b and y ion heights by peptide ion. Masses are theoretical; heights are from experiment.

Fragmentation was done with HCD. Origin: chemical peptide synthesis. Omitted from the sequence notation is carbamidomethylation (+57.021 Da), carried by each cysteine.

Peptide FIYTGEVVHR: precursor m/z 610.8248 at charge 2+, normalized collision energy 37
```
175.119 / 0.26 y1
261.160 / 0.21 b2
312.178 / 0.09 y2
399.217 / 0.04 y7 2+
411.246 / 0.10 y3
480.749 / 0.02 y8 2+
510.315 / 0.17 y4
639.357 / 0.07 y5
696.379 / 0.46 y6
797.426 / 0.61 y7
960.490 / 1.00 y8
1073.574 / 0.04 y9
```

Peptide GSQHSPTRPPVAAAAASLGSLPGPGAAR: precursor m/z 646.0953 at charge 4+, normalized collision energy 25
```
236.137 / 0.02 y5 2+
313.174 / 0.25 y7 2+
369.716 / 0.02 y8 2+
471.267 / 0.04 y5
476.916 / 0.01 b15 3+
497.210 / 0.01 b5
500.595 / 0.02 b16 3+
528.289 / 0.05 y6
529.606 / 0.04 b17 3+
567.301 / 0.02 b18 3+
586.308 / 0.09 b19 3+
615.318 / 0.05 b20 3+
625.342 / 1.00 y7
679.352 / 0.05 b14 2+
714.871 / 0.06 b15 2+
738.426 / 0.01 y8
750.389 / 0.14 b16 2+
793.905 / 0.22 b17 2+
825.458 / 0.02 y9
850.447 / 0.03 b18 2+
878.958 / 0.07 b19 2+
882.479 / 0.05 y10
922.474 / 0.12 b20 2+
979.016 / 0.04 b21 2+
```

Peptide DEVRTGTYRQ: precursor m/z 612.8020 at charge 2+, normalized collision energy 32
```
147.076 / 0.16 y1
245.077 / 0.20 b2
344.145 / 0.03 b3
490.767 / 1.00 y8 2+
500.246 / 0.08 b4
539.767 / 0.30 b9 2+
555.289 / 0.67 y9 2+
624.310 / 0.13 y5
725.358 / 0.26 y6
759.363 / 0.07 b7
922.427 / 0.09 b8
```

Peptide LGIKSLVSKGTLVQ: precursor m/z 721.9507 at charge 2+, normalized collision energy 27
```
147.076 / 0.73 y1
171.113 / 0.04 b2
246.145 / 0.39 y2
284.197 / 0.09 b3
359.229 / 0.05 y3
412.292 / 0.16 b4
460.277 / 0.03 y4
499.324 / 0.25 b5
517.298 / 0.05 y5
542.840 / 0.08 b11 2+
580.356 / 0.42 y11 2+
599.382 / 0.31 b12 2+
612.408 / 0.26 b6
636.898 / 0.09 y12 2+
645.393 / 0.12 y6
648.916 / 1.00 b13 2+
665.409 / 0.10 y13 2+
711.476 / 0.55 b7
732.425 / 0.43 y7
798.508 / 0.16 b8
831.493 / 0.27 y8
926.603 / 0.11 b9
944.578 / 0.17 y9
983.625 / 0.03 b10
1031.609 / 0.49 y10
1084.672 / 0.10 b11
1159.704 / 0.10 y11
1197.757 / 0.18 b12
1296.825 / 0.22 b13
```

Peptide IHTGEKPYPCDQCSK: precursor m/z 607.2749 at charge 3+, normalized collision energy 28
```
147.113 / 0.02 y1
234.145 / 0.02 y2
251.150 / 0.60 b2
352.198 / 0.09 b3
382.208 / 0.01 b7 2+
394.175 / 0.02 y3
447.676 / 0.23 y7 2+
463.740 / 0.08 b8 2+
522.234 / 0.07 y4
538.262 / 0.02 b5
577.734 / 0.04 y9 2+
592.282 / 0.01 b10 2+
637.261 / 0.03 y5
641.781 / 0.07 y10 2+
649.795 / 0.01 b11 2+
666.357 / 0.02 b6
706.303 / 0.02 y11 2+
734.813 / 0.17 y12 2+
785.337 / 1.00 y13 2+
797.292 / 0.05 y6
837.356 / 0.01 b14 2+
853.867 / 0.04 y14 2+
894.344 / 0.36 y7
926.473 / 0.04 b8
1057.408 / 0.03 y8
1154.460 / 0.17 y9
```

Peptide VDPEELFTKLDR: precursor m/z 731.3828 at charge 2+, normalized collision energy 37
```
175.119 / 0.61 y1
215.103 / 0.11 b2
290.146 / 0.10 y2
312.155 / 0.02 b3
390.224 / 0.04 y6 2+
403.230 / 0.18 y3
446.766 / 0.06 y7 2+
511.287 / 0.07 y8 2+
531.325 / 0.23 y4
570.241 / 0.04 b5
575.809 / 0.09 y9 2+
624.335 / 0.52 y10 2+
632.373 / 0.66 y5
681.849 / 0.04 y11 2+
683.325 / 0.02 b6
779.441 / 1.00 y6
892.525 / 0.68 y7
1021.568 / 0.66 y8
1150.610 / 0.42 y9
1247.663 / 0.27 y10
1362.690 / 0.01 y11
```

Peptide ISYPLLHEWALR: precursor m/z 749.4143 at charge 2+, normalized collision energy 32
```
175.119 / 0.10 y1
201.123 / 0.11 b2
288.203 / 0.03 y2
359.240 / 0.04 y3
406.214 / 0.10 y6 2+
462.756 / 0.12 y7 2+
519.298 / 0.06 y8 2+
545.319 / 0.15 y4
567.825 / 1.00 y9 2+
574.324 / 0.02 b5
649.356 / 0.28 y10 2+
674.362 / 0.20 y5
692.872 / 0.10 y11 2+
811.421 / 0.50 y6
924.505 / 0.28 y7
953.509 / 0.01 b8
1037.589 / 0.15 y8
1134.642 / 0.57 y9
1297.705 / 0.05 y10
1384.737 / 0.05 y11
```